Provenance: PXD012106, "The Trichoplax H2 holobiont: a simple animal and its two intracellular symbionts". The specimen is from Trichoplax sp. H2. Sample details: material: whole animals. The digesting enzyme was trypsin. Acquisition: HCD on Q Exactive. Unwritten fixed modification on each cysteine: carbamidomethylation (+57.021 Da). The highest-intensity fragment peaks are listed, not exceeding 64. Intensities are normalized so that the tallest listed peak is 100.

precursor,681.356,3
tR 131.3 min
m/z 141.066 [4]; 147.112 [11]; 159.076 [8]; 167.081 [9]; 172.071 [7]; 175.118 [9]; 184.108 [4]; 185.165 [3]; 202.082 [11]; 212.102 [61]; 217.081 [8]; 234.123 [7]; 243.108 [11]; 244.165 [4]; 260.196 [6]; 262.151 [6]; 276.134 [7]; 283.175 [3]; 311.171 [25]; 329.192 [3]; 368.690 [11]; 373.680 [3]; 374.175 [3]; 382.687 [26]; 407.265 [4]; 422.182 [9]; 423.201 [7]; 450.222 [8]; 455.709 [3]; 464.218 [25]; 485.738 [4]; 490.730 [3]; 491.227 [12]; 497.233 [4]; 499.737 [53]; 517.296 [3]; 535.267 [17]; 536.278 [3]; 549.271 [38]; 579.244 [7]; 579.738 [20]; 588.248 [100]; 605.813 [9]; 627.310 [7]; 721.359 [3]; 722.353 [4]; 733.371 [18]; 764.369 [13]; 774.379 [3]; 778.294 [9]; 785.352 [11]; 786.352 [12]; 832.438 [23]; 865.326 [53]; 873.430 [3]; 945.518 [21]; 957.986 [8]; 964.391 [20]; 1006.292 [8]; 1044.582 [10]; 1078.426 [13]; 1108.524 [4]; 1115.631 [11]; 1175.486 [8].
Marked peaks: {"y1+": 147.112, "y2+": 260.196, "b8-H2O++": 373.680, "b8-NH3++": 374.175, "b8++": 382.687, "b9-NH3++": 455.709, "b9++": 464.218, "b10-H2O++": 490.730, "b10-NH3++": 491.227, "b10++": 499.737, "y4+": 517.296, "b11++": 549.271, "b12++": 605.813, "b7+": 627.310, "y6+": 733.371, "b8+": 764.369, "y7+": 832.438, "y16++": 873.430, "y8+": 945.518, "y9+": 1044.582, "y10+": 1115.631}
Sequence: KPASN(+0.98)GAHYAVIVSEEQIK
How sure: probable
Next best: none
PTMs: deamidation on N5
Chemical formula: C90H144N24O30
Matched intensity: 36%
Measured neutral mass: 2041.046 Da